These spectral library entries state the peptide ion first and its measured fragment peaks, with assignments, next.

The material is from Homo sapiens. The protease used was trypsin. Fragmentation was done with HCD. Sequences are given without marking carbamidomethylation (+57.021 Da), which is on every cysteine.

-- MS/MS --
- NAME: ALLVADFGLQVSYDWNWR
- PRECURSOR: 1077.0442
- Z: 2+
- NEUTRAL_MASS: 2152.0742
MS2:
1423.663=1.000 (y11); 1026.438=0.997 (y7);
361.199=0.817 (y2); 1253.566=0.797 (y9);
1125.513=0.712 (y8); 298.212=0.688 (b3);
185.128=0.633 (b2); 1476.718=0.589;
661.313=0.581 (y4); 1547.736=0.547;
1570.735=0.308 (y12); 943.504=0.304;
1685.767=0.303 (y13); 1756.787=0.274 (y14);
1475.707=0.224; 175.119=0.222 (y1);
1757.854=0.219; 1546.742=0.218;
1405.674=0.217 (y11-H2O); 441.145=0.211;
1062.034=0.189; 787.423=0.187 (b8);
475.239=0.182 (y3); 999.490=0.182;
157.133=0.175 (a2); 1116.600=0.166;
1592.321=0.165; 605.255=0.164;
185.165=0.162; 148.216=0.150;
718.340=0.141; 397.284=0.140 (b4);
557.299=0.138; 559.950=0.136;
284.191=0.134; 530.308=0.132;
184.806=0.118
Confidence: 99%

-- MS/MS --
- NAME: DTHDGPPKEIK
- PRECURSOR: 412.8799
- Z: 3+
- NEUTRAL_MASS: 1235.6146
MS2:
448.752=1.000; 614.389=0.683 (y5);
526.190=0.589 (b5); 129.103=0.583 (y1-H2O);
510.779=0.492 (y9^2); 260.197=0.445 (y2);
147.113=0.415 (y1); 384.736=0.362 (y7^2);
110.072=0.350 (immonium H); 189.088=0.313 (a2);
141.103=0.313; 340.855=0.309 (y9^3);
130.087=0.302 (y1-NH3); 253.094=0.289 (internal HD);
896.497=0.271; 469.169=0.265 (b4);
374.538=0.263 (y10^3); 144.066=0.262;
532.798=0.245; 484.271=0.243;
371.231=0.238 (y3-H2O); 301.142=0.234;
143.118=0.227; 226.156=0.174 (internal PK);
355.534=0.173; 169.098=0.170;
517.336=0.164 (y4); 407.212=0.161 (p-H2O^3 isotope);
127.087=0.158 (internal GP-CO); 354.142=0.155 (b3);
406.877=0.154 (p-H2O^3); 310.116=0.150 (internal HDG);
442.249=0.140 (y8^2); 489.220=0.135 (b9^2);
171.113=0.134; 389.242=0.130 (y3);
355.198=0.130 (internal PKE); 508.174=0.129;
468.282=0.124 (internal PKEI); 768.471=0.121 (y7);
623.246=0.112 (b6); 155.082=0.109 (internal GP);
217.082=0.100 (b2); 312.126=0.098 (b6^2);
509.276=0.095; 381.181=0.093;
411.164=0.088 (internal THDG); 336.130=0.084 (b3-H2O);
480.219=0.084 (b9-H2O^2); 501.770=0.083 (y9-H2O^2);
386.525=0.083; 356.223=0.081 (y6^2);
292.105=0.078; 372.181=0.078;
195.114=0.077 (internal PP); 239.115=0.075 (internal TH);
566.308=0.075; 596.379=0.074 (y5-H2O);
491.262=0.073; 750.393=0.069;
363.190=0.065; 399.224=0.064;
622.357=0.061; 368.534=0.060
Confidence: 99%

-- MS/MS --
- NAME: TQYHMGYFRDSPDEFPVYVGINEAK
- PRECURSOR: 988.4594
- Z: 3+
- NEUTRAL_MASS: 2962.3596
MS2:
1089.594=1.000 (y10); 938.394=0.830 (b15^2 isotope);
230.113=0.772 (b2); 937.893=0.655 (b15^2);
631.340=0.606 (y6); 1152.054=0.561 (y20^2);
1217.578=0.559 (y21^2); 893.471=0.513 (y8);
799.837=0.470 (b13^2); 864.358=0.461 (b14^2);
530.236=0.438 (b4); 1286.115=0.344 (y22^2);
730.409=0.320 (y7); 218.150=0.296 (y2);
661.275=0.288 (b5); 461.236=0.287 (y4);
1035.956=0.281 (b17^2); 1367.636=0.255 (y23^2);
502.240=0.251 (a4); 1117.482=0.234 (b18^2);
301.129=0.227 (internal YH); 857.734=0.222 (y22^3);
1365.705=0.217 (y12); 1195.540=0.198 (b20^2);
545.301=0.186 (y10^2); 119.082=0.174;
110.071=0.171 (immonium H); 923.889=0.166;
147.113=0.164 (y1); 393.176=0.163 (b3);
784.426=0.162; 992.540=0.157 (y9);
1236.653=0.153 (y11); 650.283=0.151 (b10^2);
273.134=0.149 (internal YH-CO); 244.093=0.147 (internal NE);
1874.785=0.141 (b15); 169.134=0.135 (internal PV-CO);
823.335=0.131; 912.088=0.127 (y23^3);
136.075=0.127 (immonium Y); 129.102=0.121 (y1-H2O);
216.098=0.119 (internal NE-CO); 1167.024=0.118 (b19^2);
432.171=0.117 (b7-H2O^2); 329.182=0.117 (y3-H2O);
195.076=0.116; 197.128=0.114 (internal PV);
983.463=0.111; 986.416=0.110 (b16^2);
982.466=0.109 (p-H2O^3); 1069.436=0.106;
360.191=0.106 (internal PVY); 968.466=0.102 (y17^2);
1369.577=0.101 (b11-NH3); 1386.585=0.101 (b11);
633.272=0.100; 1042.004=0.098 (y18^2);
1374.118=0.097; 130.086=0.097 (y1-NH3);
694.299=0.091; 1664.823=0.090 (y15);
741.812=0.088; 618.830=0.086 (y11^2)
Confidence: 99%

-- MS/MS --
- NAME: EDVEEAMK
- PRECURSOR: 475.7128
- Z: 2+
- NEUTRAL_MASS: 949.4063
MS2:
607.277=1.000 (y5); 478.234=0.596 (y4);
589.267=0.483 (y5-H2O); 349.192=0.426 (y3);
147.113=0.407 (y1); 129.103=0.373 (y1-H2O);
706.348=0.342 (y6); 278.155=0.311 (y2);
298.140=0.307; 367.723=0.276;
722.277=0.252; 227.067=0.246 (b2-H2O);
199.072=0.203; 460.225=0.192 (y4-H2O);
330.131=0.185 (internal EEA); 326.136=0.179 (b3-H2O);
130.087=0.171 (y1-NH3); 199.181=0.171;
229.118=0.163 (internal VE); 280.130=0.161;
245.077=0.152 (b2); 181.061=0.151;
821.375=0.129 (y7); 259.093=0.124 (internal EE);
312.119=0.114 (internal EEA-H2O); 262.151=0.112;
120.081=0.111; 201.124=0.111 (internal VE-CO);
187.108=0.108 (internal DV-CO); 175.119=0.102;
367.222=0.101; 593.239=0.098;
217.082=0.094 (a2); 380.854=0.091;
571.259=0.074; 353.677=0.071 (y6^2);
241.082=0.070 (internal EE-H2O); 227.175=0.069;
455.178=0.063 (b4-H2O); 246.158=0.062;
217.137=0.053; 621.306=0.035;
110.072=0.035; 169.134=0.035;
367.162=0.034; 201.088=0.033 (internal EA);
155.082=0.033; 358.162=0.033 (internal VEE);
299.062=0.032; 609.277=0.032;
551.324=0.031; 836.377=0.031;
136.076=0.031; 749.370=0.030;
574.324=0.029; 584.227=0.029 (b5-H2O);
215.102=0.029 (internal DV); 429.198=0.028 (internal VEEA);
605.272=0.027; 295.104=0.026;
495.215=0.026; 260.143=0.025 (y2-H2O);
670.327=0.024; 239.096=0.024
Confidence: 99%